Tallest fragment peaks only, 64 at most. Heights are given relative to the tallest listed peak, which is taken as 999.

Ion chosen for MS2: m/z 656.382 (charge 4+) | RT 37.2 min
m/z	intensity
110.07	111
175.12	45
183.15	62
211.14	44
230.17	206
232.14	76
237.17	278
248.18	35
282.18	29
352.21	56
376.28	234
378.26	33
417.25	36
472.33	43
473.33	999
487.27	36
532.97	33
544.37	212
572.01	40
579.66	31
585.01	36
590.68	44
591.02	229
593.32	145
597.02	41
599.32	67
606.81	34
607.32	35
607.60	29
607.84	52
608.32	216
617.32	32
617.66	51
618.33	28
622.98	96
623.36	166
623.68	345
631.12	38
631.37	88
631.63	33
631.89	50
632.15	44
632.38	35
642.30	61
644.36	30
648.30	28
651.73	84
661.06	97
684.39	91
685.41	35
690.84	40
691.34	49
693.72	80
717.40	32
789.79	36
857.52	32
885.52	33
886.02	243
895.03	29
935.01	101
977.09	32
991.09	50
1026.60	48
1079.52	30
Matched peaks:
473.33,y2
623.68,b11^3+
237.17,y2^2+
886.02,b11-98^2+
376.28,y1
544.37,y3
230.17,intact tag
935.01,b11^2+
693.72,b13^3+
183.15,internal PL-28
991.09,b13-98^2+
631.89,prec-98^4+
632.15,prec-98^4+ iso1
211.14,internal PL
590.68,y13^3+
378.26,b3-98^2+
532.97,b7^3+
717.40,b14^3+
857.52,b10-98^2+
282.18,internal PLA
Rank 1: (+229.16)-K(+229.16)VS(+79.97)K(+229.16)QEEASGGPLAPK(+229.16)
Confidence: toss-up, 45%
Runners-up: (+229.16)-K(+229.16)VSK(+229.16)QEEAS(+79.97)GGPLAPK(+229.16), toss-up, 40%
Localization is not certain.
Species: Mus musculus | Precursor neutral mass: 2621.499 Da

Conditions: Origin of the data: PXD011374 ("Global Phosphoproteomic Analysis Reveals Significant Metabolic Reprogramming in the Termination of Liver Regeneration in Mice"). The sample derives from Mus musculus. Liver lysed in 8 M urea, reduced, alkylated and trypsin-digested. Peptides TMT-labelled and pooled, fractionated by high-pH reverse-phase HPLC into 12 fractions, IMAC phosphopeptide enrichment, then LC-MS/MS on a Q Exactive Plus. Sample conditions: material: liver; extract: phosphopeptides (IMAC enrichment). Digest: trypsin. Spectra from Q Exactive Plus, fragmentation method HCD.